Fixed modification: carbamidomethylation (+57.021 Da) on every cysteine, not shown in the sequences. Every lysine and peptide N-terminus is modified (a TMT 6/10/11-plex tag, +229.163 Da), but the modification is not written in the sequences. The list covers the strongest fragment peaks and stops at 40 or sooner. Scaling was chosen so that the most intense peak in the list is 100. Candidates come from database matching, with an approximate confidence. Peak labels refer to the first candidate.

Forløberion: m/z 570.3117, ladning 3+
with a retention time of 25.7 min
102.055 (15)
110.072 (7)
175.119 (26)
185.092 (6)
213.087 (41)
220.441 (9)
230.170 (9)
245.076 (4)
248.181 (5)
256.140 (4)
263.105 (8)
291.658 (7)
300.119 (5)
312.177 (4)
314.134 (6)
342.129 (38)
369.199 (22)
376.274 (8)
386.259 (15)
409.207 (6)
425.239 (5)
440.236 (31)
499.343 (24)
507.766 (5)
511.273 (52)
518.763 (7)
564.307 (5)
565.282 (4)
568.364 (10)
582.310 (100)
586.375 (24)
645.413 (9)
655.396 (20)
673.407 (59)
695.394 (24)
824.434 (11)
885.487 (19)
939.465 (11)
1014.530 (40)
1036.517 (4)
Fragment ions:
  582.310 y6
  673.407 b5
  511.273 y5
  213.087 int(PD)
  1014.530 b8
  342.129 int(PDE)
  440.236 y4
  175.119 y1
  499.343 b3
  586.375 b4
  695.394 y7
  369.199 y3
  655.396 b5-H2O
  885.487 b7
  386.259 b2
  102.055 imm. E
  824.434 y8
  939.465 y9
  568.364 b4-H2O
  645.413 a5
  230.170 intact tag
  518.763 y10++
  291.658 y6++
  110.072 imm. H
  185.092 int(SP)
  300.119 int(SPD)
  564.307 precursor-H2O+++
  312.177 y2
  565.282 y6-NH3
  1036.517 y10
  245.076 int(DE)
  256.140 y5++
Rank 1: GVISSPDEIAAAGHR, probability 99%
Formula: C70[13C]4H122N21[15N]O24; Precursor mass error: +1.5 ppm; Intensity explained: 93%; Protein match: Acetate kinase (ackA, A0A6P1ZHA9); Organism: Oceanidesulfovibrio marinus; Order not fixed by the main ion series: G1-V2

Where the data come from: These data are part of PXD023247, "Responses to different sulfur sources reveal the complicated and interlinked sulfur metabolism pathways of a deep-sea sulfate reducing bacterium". The sample was taken from Oceanidesulfovibrio marinus. Recorded for this sample: run type: fraction series; strain: CS1; material: cells. The digest was prepared with trypsin. Acquired on Q Exactive Plus with HCD.